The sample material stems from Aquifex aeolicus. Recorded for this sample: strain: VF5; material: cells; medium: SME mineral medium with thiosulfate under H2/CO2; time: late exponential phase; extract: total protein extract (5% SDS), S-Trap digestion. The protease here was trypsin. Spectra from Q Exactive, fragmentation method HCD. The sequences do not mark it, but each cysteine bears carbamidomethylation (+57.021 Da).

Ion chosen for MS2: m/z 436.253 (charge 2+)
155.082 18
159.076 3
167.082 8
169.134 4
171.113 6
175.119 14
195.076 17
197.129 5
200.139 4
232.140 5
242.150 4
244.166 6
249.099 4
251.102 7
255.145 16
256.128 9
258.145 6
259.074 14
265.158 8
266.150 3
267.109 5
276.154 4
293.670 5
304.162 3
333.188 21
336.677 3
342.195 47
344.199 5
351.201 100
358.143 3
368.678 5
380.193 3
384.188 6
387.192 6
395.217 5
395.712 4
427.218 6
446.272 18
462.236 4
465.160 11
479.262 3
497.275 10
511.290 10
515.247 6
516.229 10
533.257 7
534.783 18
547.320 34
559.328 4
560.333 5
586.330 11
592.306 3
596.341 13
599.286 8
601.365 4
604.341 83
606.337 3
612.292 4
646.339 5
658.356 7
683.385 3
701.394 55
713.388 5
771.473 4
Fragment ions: y1 +R (175.119), y2 +G (232.140), y3 +T (333.188), y4 +I (446.272), y5 +T (547.320), y6 +G (604.341), y7 +P (701.394), y7^2+ (351.201), b2 +GL (171.113), y5-H2O^2+ (265.158), y6-H2O (586.330), y6-H2O^2+ (293.670), y7-H2O (683.385), y7-H2O^2+ (342.195), int. PG (155.082), int. GT (159.076), int. PGT (256.128)
Potential peptides:
1) GLPGTITGR | very strong
PTMs: none
Formula: C37H66N12O12
Calculated monoisotopic mass: 870.4923 Da
Matched intensity: 59%
Bond coverage: 7 of 8
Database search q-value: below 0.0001